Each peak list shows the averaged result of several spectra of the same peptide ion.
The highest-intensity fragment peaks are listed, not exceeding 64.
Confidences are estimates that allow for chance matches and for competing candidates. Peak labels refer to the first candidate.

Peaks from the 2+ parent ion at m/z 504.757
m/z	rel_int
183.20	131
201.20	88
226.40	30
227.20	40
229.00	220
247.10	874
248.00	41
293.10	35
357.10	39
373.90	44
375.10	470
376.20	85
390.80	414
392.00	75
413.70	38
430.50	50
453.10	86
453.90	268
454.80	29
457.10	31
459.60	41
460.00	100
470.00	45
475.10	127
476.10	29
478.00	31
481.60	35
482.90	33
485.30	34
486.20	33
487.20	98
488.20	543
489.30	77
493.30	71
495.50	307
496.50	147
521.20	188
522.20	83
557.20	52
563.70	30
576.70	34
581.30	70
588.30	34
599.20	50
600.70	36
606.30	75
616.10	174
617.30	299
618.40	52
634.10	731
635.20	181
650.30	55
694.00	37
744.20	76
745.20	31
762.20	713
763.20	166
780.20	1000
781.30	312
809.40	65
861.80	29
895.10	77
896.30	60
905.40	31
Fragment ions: y2 247.10, y3 375.10, y4 488.20, y5 617.30, y6 780.20, y6^2 390.80, b2 229.00, b4 521.20, b5 634.10, b6 762.20, y3-H2O 357.10, y5-H2O 599.20, b5-H2O 616.10, b6-H2O 744.20, a2 201.20, prec-H2O^2 495.50, y3 M+1 376.20, y4 M+1 489.30, b4 M+1 522.20, y5 M+1 618.40, b5 M+1 635.20, b6 M+1 763.20, y6 M+1 781.30
Candidate sequences:
#1 LDYELKPM [99%]
PTMs: none; Calculated mass: 1007.4998 Da; Bond coverage: 5 of 7; Source protein: Glutamine-binding periplasmic protein (glnH, P0AEQ3); Position in protein: 63-70

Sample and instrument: The sample was taken from Escherichia coli. Tandem mass spectra were obtained by CID. Low-resolution MS/MS; allow 0.5 m/z on fragment masses.